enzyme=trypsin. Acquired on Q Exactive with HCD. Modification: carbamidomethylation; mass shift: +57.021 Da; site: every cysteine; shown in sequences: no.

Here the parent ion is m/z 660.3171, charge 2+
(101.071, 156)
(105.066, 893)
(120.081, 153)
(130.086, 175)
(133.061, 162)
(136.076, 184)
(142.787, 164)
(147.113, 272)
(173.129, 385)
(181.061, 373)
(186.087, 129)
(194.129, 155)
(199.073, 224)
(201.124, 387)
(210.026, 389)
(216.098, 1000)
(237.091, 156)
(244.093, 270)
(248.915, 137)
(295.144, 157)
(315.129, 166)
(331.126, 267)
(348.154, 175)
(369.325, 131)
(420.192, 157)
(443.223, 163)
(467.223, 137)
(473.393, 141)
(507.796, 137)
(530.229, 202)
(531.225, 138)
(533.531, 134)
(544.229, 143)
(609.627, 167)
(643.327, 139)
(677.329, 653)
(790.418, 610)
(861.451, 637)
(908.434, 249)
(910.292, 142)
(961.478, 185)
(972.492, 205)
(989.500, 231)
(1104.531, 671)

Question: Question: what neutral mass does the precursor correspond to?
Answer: Take the m/z, subtract 1.00728, multiply what remains by 2, and you get 1318.620 Da.

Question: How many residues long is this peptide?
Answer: Number of residues: 11.

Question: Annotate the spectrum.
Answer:
  101.071 immonium Q
  130.086 y1-NH3
  147.113 y1
  199.073 b2-NH3
  216.098 b2
  244.093 int(QD)
  315.129 int(DQA)
  331.126 b3
  530.229 b5
  531.225 int(LCEQ)
  677.329 y5
  790.418 y6
  861.451 y7
  972.492 y8-NH3
  989.500 y8
  1104.531 y9

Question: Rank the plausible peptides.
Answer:
- SQDQALCEQLK (very strong, 99%)

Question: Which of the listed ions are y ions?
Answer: y1, y5, y6, y7, y8 and y9.